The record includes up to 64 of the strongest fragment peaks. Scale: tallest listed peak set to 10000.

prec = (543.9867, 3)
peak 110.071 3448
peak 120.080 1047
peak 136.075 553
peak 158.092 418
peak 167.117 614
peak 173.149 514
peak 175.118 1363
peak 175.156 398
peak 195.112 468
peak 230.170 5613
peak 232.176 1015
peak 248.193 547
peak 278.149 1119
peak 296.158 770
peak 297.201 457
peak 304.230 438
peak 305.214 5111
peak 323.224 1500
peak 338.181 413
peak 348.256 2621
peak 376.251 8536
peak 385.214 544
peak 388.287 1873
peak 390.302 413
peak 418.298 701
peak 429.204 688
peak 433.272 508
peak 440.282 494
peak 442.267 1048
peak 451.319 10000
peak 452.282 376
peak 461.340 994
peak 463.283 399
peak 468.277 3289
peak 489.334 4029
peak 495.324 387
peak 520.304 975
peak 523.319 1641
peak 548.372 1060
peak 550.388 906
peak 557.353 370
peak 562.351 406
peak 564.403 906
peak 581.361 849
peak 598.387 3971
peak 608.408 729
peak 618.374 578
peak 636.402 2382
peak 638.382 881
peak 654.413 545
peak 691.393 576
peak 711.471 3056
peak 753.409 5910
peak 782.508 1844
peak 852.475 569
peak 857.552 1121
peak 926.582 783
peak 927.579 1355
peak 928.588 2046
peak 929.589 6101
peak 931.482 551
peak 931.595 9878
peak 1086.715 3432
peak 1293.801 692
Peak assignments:
451.319 y1
550.388 y2
468.277 b1
581.361 b2
638.382 b3
753.409 b4
852.475 b5
440.282 a1
136.075 imm(Y)
305.214 intact tag
Leading candidate: [+304.2071]-YLGDVNNVK[+304.2071]
Reliability: 0.99
Close rivals: n/a
Modifications: a TMTpro tag on the N-terminus and a TMTpro tag on K9 | Matched intensity: 24% | Protein: Ectonucleotide pyrophosphatase/phosphodiesterase family member 1 (Enpp1, P06802) | Residues: 422-430 | Protein's organism: Mus musculus | Neutral mass: 1628.938 Da | Order not shown by the fragments: none

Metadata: organism=Mus musculus. Conditions of this sample: material: chondrocytes; extract: total protein (unenriched); fraction: 09. Protease used: trypsin. Instrument used: Orbitrap Fusion Lumos.